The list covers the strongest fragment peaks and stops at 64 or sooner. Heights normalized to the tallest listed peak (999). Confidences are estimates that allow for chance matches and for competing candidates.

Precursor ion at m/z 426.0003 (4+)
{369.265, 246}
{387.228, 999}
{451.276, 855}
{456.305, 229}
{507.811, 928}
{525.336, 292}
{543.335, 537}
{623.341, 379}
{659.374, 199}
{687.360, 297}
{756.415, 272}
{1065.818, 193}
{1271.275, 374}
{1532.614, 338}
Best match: RVLSC[Carbamidomethyl]AIKPTRPFR
ID confidence: highly likely, 90%
Alternative assignments: n/a
Formula: C75H129N25O18S
Monoisotopic mass: 1699.9668 Da
Precursor mass error: +3.1 ppm
Matched intensity: 77%
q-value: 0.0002
Stretches of unproven order: R1-L3, P9-R14
Assigned peaks:
369.265 b3
387.228 y6++
451.276 y7++
507.811 y8++
543.335 y9++
623.341 y10++
659.374 y5-NH3
687.360 b6
756.415 y6-NH3

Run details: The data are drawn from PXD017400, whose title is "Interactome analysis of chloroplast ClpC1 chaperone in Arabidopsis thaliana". Taxonomy: Arabidopsis thaliana. Sample details: material: rosette leaf, StrepTactin affinity eluate. Digestion of the proteins employed trypsin. Data acquired on Q Exactive.